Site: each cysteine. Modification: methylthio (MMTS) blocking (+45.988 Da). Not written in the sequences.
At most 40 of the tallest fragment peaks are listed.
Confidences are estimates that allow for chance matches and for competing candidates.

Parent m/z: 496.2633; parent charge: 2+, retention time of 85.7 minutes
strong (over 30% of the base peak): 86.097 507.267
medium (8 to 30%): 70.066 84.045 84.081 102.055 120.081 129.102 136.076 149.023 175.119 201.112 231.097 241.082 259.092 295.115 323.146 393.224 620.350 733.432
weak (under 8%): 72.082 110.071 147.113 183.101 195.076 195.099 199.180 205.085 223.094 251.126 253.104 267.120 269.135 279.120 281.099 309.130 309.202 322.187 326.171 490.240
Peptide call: EEILNAFR
ID confidence: 99%
Not ruled out: none close
Monoisotopic mass: 990.5134 Da | Precursor error: -1.4 ppm | From protein: RNA-binding protein 6 (RBM6, P78332) | Protein positions: 470-477 | Measured neutral mass: 990.512 Da
Annotated peaks: y1 (175.12) | y2 (322.19) | y3 (393.22) | y4 (507.27) | y5 (620.35) | y6 (733.43) | b2 (259.09) | y4-NH3 (490.24) | b2-H2O (241.08) | a1 (102.06) | a2 (231.10) | E-H2O immonium (84.05) | L/I immonium (86.10) | F immonium (120.08)

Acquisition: The analysed material came from Homo sapiens. The study identifies PHF3 as a reader of the phosphorylated RNA polymerase II C-terminal domain and a regulator of transcription and mRNA stability. This dataset maps the PHF3 interactome: FLAG-tagged PHF3 was transiently expressed in HEK293T cells and immunoprecipitated with anti-FLAG beads, with empty-vector immunoprecipitations as controls, across several independent experiments. Experimental condition: strain: HEK293T; material: cells (anti-FLAG immunoprecipitate); treatment: empty vector control; time: 48 h after transfection; extract: glycine eluate, trypsin digest. The proteins had been digested by trypsin. The peptide ions were fragmented by HCD; the mass spectrometer was Q Exactive.